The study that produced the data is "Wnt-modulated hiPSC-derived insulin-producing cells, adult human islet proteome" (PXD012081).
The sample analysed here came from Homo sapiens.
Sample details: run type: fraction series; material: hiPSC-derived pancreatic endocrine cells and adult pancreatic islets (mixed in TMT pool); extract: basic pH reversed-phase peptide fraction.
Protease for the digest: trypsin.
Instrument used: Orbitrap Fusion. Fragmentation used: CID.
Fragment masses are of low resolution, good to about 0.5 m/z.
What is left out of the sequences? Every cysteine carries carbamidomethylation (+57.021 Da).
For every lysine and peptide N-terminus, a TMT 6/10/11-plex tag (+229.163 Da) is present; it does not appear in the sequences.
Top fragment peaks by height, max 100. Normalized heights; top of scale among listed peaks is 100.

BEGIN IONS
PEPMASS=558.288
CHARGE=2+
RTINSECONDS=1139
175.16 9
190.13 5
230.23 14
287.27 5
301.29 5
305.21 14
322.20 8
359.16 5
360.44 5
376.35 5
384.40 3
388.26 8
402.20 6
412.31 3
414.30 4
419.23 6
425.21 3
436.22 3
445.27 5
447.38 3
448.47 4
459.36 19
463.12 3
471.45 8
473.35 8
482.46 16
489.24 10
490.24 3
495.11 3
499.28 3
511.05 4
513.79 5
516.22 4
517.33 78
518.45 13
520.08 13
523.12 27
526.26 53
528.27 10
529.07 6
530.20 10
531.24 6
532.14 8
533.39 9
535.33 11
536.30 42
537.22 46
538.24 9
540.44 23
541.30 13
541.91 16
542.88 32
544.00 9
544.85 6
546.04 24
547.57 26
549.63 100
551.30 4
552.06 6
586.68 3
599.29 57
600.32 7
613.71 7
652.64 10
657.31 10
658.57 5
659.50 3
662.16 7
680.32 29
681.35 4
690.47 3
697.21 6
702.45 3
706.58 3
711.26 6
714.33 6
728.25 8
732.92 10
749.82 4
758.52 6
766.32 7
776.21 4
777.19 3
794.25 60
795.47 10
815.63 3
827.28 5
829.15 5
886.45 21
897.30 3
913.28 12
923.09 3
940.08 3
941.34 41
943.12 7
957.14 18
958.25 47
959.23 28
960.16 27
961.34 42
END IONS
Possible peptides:
* GTEYNFR (0.99)
Monoisotopic mass: 1114.5610 Da
Explained intensity: 35%
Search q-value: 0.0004
Protein match: Neogenin (NEO1, Q92859)
Organism: Homo sapiens
Interpreted peaks: y1 = 175.16, y2 = 322.20, y3 = 436.22, y4 = 599.29, y5 = 728.25, b1 = 287.27, b2 = 388.26, b3 = 517.33, b4 = 680.32, b5 = 794.25, b6 = 941.34, y2-NH3 = 305.21, y3-NH3 = 419.23, y5-NH3 = 711.26, b3-H2O = 499.28, a3 = 489.24, prec-H2O 2+ = 549.63, b3 M+1 = 518.45, y4 M+1 = 600.32, b4 M+1 = 681.35